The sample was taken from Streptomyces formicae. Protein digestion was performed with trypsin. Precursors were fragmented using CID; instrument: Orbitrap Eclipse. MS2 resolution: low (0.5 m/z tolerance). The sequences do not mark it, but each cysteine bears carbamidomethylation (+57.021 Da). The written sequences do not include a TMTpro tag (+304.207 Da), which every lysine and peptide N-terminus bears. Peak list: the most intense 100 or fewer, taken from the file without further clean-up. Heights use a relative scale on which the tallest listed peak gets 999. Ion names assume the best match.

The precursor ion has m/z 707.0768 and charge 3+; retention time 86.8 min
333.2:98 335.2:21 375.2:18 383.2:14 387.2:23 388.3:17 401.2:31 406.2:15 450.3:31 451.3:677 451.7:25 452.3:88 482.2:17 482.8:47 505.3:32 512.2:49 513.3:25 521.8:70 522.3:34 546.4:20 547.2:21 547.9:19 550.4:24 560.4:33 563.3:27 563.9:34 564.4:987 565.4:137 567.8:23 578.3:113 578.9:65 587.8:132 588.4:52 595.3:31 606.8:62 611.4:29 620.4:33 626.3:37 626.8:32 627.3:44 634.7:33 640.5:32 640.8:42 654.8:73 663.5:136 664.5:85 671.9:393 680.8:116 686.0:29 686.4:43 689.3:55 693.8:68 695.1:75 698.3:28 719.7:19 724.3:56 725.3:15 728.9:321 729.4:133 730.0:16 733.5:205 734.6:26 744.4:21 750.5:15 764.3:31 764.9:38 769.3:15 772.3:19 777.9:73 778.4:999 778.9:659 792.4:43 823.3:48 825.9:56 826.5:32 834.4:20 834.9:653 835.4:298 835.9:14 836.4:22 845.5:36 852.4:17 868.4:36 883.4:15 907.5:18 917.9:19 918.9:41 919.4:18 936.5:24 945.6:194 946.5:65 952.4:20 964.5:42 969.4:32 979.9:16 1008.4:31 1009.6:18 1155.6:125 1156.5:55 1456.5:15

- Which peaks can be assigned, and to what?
  451.3 y1 | 564.4 y2 | 663.5 y3 | 792.4 y4 | 964.5 y6 | 482.8 y6 2+ | 587.8 y8 2+ | 693.8 y10 2+ | 505.3 b2 | 620.4 b3 | 733.5 b4 | 945.6 b6 | 521.8 b7 2+ | 1155.6 b8 | 578.3 b8 2+ | 606.8 b9 2+ | 728.9 b11 2+ | 778.4 b12 2+ | 834.9 b13 2+ | 565.4 y2 M+1 | 734.6 b4 M+1 | 1156.5 b8 M+1

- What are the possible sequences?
  TVDLPDPIGDEVIK [0.99]

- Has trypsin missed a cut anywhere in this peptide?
  Zero.

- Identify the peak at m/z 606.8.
  The signal at m/z 606.8 corresponds to b9 2+, namely the first 9 residues (TVDLPDPIG), charge 2+.

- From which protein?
  Multimodular transpeptidase-transglycosylase (KY5_5163, A0A291QEN7), residues 539 to 552.

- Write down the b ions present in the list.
  b2, b3, b4, b6, b7, b8, b9, b11, b12 and b13.